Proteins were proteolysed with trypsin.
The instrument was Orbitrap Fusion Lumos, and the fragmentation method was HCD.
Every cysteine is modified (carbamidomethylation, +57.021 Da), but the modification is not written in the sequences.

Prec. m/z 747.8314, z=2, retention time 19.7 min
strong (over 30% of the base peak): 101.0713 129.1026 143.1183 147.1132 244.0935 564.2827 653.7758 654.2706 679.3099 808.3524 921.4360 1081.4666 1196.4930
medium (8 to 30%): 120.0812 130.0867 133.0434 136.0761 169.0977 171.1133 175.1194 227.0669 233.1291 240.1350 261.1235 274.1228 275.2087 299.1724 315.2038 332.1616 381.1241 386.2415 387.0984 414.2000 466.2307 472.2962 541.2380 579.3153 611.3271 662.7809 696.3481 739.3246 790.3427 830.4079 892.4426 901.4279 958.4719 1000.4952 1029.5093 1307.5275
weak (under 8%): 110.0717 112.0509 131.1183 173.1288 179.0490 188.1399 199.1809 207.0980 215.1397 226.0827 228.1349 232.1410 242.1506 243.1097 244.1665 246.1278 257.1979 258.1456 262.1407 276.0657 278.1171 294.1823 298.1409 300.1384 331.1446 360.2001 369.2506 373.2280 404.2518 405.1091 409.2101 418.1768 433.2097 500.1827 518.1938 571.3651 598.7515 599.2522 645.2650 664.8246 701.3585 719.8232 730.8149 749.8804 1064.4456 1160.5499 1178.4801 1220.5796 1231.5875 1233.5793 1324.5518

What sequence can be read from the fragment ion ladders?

Precursor m/z 747.8314, charge 2+, neutral mass 1493.648 Da.

In the y series, reading runs from the C-terminus and begins at water plus a proton (19.018):
y1 147.1132: +128.0954 = K
y2 275.2087: +128.0955 = K
y3 404.2518: +129.0431 = E
y4 564.2827: +160.0309 = C(+57.02)
y5 679.3099: +115.0272 = D
y6 808.3524: +129.0425 = E
y7 921.4360: +113.0836 = L/I
y8 1081.4666: +160.0306 = C(+57.02)
y9 1196.4930: +115.0264 = D
y10 1324.5518: +128.0588 = Q
Interval from the last y ion to the full peptide (MH+): 170.10 = a gap that may be A + V, or G + L/I (this step gives no order)

With a proton (1.007) as the starting point, the b ladder from the N-terminus reads:
b2 171.1133: +170.1060 = a gap that may be A + V, or G + L/I (this step gives no order)
b3 299.1724: +128.0591 = Q
b4 414.2000: +115.0276 = D

Result: <170.1060>QDCLEDCEKK, incomplete where a mass is shown. Read L as L or I.

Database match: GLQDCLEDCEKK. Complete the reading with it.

170.1060 = GL (calculated 170.106)
Whole peptide: calculated 1493.649 Da, measured 1493.648.

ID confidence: secure
Fragment annotation:
imm. Q: 101.0713
y1-H2O+: 129.1026
y1-NH3+: 130.0867
imm. C(cam): 133.0434
a2+: 143.1183
y1+: 147.1132
b2+: 171.1133
int EK-H2O: 240.1350
int LQ: 242.1506
int QD: 244.0935
int CL-CO: 246.1278
y2-H2O+: 257.1979
int EK: 258.1456
int CL: 274.1228
y2+: 275.2087
int DC: 276.0657
b3+: 299.1724
y3-H2O+: 386.2415
int EDC-H2O: 387.0984
y3+: 404.2518
int EDC: 405.1091
b4+: 414.2000
int CEK: 418.1768
int DCLE: 518.1938
y8++: 541.2380
y4+: 564.2827
y9++: 598.7515
y9++ iso1: 599.2522
y10-H2O++: 653.7758
y10-NH3++: 654.2706
y10++: 662.7809
y5+: 679.3099
precursor-NH3++: 739.3246
y6-H2O+: 790.3427
y6+: 808.3524
y7+: 921.4360
y8-NH3+: 1064.4456
y8+: 1081.4666
y9-H2O+: 1178.4801
y9+: 1196.4930
y10-NH3+: 1307.5275
y10+: 1324.5518
Further peaks fit a co-eluting peptide: YPAMAQENNIQGR, 2+, precursor 746.35. Ions: y1+ 175.1194, y2+ 232.1410, b2+ 261.1235, b3+ 332.1616, y3+ 360.2001, y8+ 958.4719, y9+ 1029.5093, y10+ 1160.5499, y11+ 1231.5875